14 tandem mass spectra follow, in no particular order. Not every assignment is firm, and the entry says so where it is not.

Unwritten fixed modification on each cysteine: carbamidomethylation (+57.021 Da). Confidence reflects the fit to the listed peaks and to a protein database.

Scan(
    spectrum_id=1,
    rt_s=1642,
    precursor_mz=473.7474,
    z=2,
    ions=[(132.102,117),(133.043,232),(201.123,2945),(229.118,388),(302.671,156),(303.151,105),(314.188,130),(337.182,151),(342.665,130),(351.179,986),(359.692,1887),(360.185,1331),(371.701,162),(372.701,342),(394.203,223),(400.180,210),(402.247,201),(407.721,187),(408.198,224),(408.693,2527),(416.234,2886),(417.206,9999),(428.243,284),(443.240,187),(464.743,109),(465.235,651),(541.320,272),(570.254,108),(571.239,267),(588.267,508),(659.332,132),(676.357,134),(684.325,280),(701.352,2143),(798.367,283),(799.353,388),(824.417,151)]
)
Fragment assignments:
* 132.102 = y_1 +L
* 402.247 = y_3 +RN
* 359.692 = y_5²⁺ +CR
* 416.234 = y_6²⁺ +I
* 229.118 = b_2 +DI
* 701.352 = b_5 +CRR
* 351.179 = b_5²⁺
* 408.198 = b_6²⁺ +N
* 541.320 = y_4-NH3
* 407.721 = y_6-NH3²⁺
* 684.325 = b_5-NH3
* 342.665 = b_5-NH3²⁺
* 798.367 = b_6-NH3
* 201.123 = a_2
* 464.743 = precursor-H2O²⁺
* 465.235 = precursor-NH3²⁺
* 133.043 = imm. C(cam)
Peptide call: DICRRNL [0.85]
Mods: only the fixed ones

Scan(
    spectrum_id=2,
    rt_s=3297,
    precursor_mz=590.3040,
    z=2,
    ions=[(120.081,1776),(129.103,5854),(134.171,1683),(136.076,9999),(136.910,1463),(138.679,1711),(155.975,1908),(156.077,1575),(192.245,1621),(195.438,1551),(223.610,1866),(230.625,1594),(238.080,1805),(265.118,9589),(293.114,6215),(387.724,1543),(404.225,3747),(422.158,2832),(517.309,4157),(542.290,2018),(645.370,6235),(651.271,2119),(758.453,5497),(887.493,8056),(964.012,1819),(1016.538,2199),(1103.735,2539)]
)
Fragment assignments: none made
Peptide call: no reliable match

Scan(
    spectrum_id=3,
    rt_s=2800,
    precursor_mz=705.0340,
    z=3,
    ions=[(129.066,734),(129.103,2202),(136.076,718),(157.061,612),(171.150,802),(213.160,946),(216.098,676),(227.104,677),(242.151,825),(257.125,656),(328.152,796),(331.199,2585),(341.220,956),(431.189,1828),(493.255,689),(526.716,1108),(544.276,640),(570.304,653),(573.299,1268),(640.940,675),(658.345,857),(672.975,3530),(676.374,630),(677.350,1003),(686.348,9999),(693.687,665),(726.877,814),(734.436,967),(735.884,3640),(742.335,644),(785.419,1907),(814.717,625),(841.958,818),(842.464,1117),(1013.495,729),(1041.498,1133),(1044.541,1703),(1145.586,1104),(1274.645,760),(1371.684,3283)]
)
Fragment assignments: none made
Peptide call: no peptide assigned

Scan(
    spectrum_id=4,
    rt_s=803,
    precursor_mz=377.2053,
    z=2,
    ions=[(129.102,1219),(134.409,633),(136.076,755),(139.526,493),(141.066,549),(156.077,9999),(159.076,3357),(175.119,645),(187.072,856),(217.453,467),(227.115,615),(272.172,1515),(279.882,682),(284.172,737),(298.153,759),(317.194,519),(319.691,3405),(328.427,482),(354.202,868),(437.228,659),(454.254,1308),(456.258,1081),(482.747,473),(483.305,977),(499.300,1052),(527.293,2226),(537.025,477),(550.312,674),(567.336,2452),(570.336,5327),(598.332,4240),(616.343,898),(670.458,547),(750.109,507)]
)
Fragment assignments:
* 156.077 = y_1 +H
* 227.115 = y_2 +A
* 298.153 = y_3 +A
* 454.254 = y_4 +R
* 567.336 = y_5 +I
* 284.172 = y_5²⁺
* 319.691 = y_6²⁺ +A
* 187.072 = b_2 +DA
* 456.258 = b_4 +IR
* 527.293 = b_5 +A
* 598.332 = b_6 +A
* 437.228 = y_4-NH3
* 550.312 = y_5-NH3
* 159.076 = a_2
* 499.300 = a_5
* 570.336 = a_6
Peptide call: DAIRAAH [0.99]
Mods: none | Species: Trichoplusia ni

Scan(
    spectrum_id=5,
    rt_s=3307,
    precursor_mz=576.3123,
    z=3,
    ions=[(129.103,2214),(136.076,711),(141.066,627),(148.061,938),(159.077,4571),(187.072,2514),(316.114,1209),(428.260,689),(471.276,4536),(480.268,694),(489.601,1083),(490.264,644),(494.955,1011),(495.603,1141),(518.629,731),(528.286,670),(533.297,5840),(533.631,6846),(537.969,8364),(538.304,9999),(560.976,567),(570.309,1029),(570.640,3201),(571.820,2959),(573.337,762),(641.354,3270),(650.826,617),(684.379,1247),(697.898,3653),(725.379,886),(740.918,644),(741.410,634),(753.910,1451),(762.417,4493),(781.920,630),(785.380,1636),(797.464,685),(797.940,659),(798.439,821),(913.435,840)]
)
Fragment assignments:
* 148.061 = y_1 +E
* 571.820 = y_9²⁺
* 471.276 = y_11³⁺ +LR
* 537.969 = y_13³⁺ +AE
* 187.072 = b_2 +DA
* 316.114 = b_3 +E
* 785.380 = b_7
* 913.435 = b_8 +Q
* 684.379 = y_5-NH3
* 797.464 = y_6-NH3
* 641.354 = y_10-NH3²⁺
* 697.898 = y_11-NH3²⁺
* 762.417 = y_12-NH3²⁺
* 797.940 = y_13-NH3²⁺
* 725.379 = b_12-NH3²⁺
* 781.920 = b_13-NH3²⁺
* 159.077 = a_2
* 570.309 = precursor-H2O³⁺
* 570.640 = precursor-NH3³⁺
* 538.304 = y_13³⁺ M+1
* 798.439 = y_13-NH3²⁺ M+1
Peptide call: DAELRAEQLQRRLE [0.99]
Mods: none | Species: Trichoplusia ni

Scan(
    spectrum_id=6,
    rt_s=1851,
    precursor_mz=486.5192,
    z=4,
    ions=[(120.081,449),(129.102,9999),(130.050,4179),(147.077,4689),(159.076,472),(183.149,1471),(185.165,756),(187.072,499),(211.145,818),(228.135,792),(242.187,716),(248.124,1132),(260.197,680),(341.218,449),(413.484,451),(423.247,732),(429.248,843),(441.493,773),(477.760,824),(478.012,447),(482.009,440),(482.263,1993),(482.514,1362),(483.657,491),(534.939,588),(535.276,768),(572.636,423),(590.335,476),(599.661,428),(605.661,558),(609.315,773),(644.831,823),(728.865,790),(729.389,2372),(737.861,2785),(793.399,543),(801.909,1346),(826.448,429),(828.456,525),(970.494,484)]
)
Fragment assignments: none made
Peptide call: no peptide assigned

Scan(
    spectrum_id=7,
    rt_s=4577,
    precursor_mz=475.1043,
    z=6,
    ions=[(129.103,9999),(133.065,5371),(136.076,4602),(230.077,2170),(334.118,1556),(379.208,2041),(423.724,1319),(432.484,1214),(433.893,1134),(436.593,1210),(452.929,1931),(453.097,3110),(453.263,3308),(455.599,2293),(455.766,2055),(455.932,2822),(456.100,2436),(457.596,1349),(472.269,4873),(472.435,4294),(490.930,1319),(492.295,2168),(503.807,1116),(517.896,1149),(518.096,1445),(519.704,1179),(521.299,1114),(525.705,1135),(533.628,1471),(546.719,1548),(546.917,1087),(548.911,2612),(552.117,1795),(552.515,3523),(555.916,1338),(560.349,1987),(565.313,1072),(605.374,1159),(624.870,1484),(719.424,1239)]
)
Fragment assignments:
* 503.807 = y_8²⁺
* 560.349 = y_9²⁺ +L
* 624.870 = y_10²⁺ +E
* 455.932 = y_23⁶⁺
* 433.893 = b_11³⁺
* 472.269 = precursor-NH3⁶⁺
* 136.076 = imm. Y
* 456.100 = y_23⁶⁺ M+1
* 472.435 = precursor-NH3⁶⁺ M+1
Peptide call: DKKKAQDEARELGKELEKLRKVYA [0.60]

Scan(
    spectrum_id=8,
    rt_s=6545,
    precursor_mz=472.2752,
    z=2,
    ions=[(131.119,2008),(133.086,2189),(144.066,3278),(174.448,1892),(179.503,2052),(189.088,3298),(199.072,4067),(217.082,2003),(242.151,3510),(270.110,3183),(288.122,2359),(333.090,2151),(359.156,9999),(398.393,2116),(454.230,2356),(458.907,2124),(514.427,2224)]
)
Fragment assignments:
* 217.082 = b_2 +DT
* 288.122 = b_3 +A
* 359.156 = b_4 +A
* 199.072 = b_2-H2O
* 270.110 = b_3-H2O
* 454.230 = b_5-H2O
* 189.088 = a_2
* 242.151 = int(LQ)
Peptide call: DTAALLQLV [0.75]

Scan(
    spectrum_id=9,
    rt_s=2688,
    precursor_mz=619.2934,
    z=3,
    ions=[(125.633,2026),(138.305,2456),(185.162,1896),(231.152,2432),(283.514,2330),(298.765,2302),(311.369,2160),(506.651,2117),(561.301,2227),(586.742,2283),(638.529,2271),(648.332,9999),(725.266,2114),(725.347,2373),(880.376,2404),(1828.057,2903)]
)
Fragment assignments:
* 561.301 = y_5
* 648.332 = y_6 +S
* 880.376 = b_8
Peptide call: DKFDTTGDTNISVNSNK [0.60]

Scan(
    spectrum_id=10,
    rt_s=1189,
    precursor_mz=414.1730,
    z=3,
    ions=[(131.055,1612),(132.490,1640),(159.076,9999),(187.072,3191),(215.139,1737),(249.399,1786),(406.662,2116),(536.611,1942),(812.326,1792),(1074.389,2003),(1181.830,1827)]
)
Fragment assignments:
* 812.326 = y_7
* 406.662 = y_7²⁺
* 187.072 = b_2 +DA
* 159.076 = a_2
Peptide call: DAELSEHSDHT [0.60]

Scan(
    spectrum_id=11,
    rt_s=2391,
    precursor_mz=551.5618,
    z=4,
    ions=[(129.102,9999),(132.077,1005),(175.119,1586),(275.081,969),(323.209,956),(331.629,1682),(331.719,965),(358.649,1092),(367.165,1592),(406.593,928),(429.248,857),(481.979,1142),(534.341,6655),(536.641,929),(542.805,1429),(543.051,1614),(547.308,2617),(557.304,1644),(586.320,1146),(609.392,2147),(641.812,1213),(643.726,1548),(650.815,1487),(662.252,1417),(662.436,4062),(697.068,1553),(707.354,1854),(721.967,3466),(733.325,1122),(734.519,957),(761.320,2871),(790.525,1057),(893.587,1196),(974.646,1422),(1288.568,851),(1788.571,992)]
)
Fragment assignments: none made
Peptide call: not identified

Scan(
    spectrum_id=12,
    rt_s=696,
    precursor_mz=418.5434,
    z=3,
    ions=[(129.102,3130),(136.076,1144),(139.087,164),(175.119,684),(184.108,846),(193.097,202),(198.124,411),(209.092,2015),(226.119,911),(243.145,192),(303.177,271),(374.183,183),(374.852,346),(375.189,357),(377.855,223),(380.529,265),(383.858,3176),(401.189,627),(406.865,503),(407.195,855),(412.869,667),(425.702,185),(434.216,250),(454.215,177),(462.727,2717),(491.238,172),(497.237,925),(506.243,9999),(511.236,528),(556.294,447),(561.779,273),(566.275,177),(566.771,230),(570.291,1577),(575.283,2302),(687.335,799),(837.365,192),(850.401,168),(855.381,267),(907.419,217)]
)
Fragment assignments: none made
Peptide call: unknown

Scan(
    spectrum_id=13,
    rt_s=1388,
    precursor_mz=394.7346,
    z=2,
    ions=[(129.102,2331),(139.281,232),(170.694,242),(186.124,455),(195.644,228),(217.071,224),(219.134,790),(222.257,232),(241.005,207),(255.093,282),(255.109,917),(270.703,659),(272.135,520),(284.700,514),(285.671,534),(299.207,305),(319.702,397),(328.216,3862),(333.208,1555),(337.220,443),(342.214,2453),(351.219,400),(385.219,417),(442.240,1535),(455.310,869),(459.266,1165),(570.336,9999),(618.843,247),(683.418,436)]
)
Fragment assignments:
* 219.134 = y_2 +IS
* 337.220 = y_6²⁺
* 272.135 = b_2 +DR
* 385.219 = b_3 +L
* 442.240 = b_4 +G
* 570.336 = b_5 +K
* 285.671 = b_5²⁺
* 683.418 = b_6 +I
* 342.214 = b_6²⁺
* 328.216 = y_6-H2O²⁺
* 255.109 = b_2-NH3
* 333.208 = b_6-H2O²⁺
* 186.124 = int(GK)
* 299.207 = int(LGK)
* 455.310 = int(RLGK)
Peptide call: DRLGKIS [0.85]
Mods: none | Species: Trichoplusia ni

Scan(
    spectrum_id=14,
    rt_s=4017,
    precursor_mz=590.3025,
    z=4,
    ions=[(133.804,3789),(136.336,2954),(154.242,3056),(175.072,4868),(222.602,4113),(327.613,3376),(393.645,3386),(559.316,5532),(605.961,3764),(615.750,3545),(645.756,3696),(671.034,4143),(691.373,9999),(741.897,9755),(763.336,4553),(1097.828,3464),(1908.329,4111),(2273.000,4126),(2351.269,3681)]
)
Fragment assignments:
* 559.316 = y_9²⁺
* 691.373 = y_11²⁺ +TY
* 741.897 = y_12²⁺ +T
* 763.336 = b_7
* 175.072 = a_2
Peptide call: DSEGRAFITTYECLRKKARG [0.60]

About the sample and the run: The sample under study is from Trichoplusia ni. Complexes overexpressed in High Five cells, purified by HisTrap and size-exclusion chromatography; in-solution urea denaturation, DTT/IAA, digestion with trypsin, LysC or AspN (semi-specific N-terminal search); Orbitrap Exploris 480. Experimental condition: strain: High Five cells; material: purified recombinant human UBR4/KCMF1/CALM1 complex with copurified insect proteins; extract: HisTrap affinity and size-exclusion purification. The peptides result from digestion with Asp-N. The measurements used Orbitrap Exploris 480 as the mass spectrometer and HCD for fragmentation.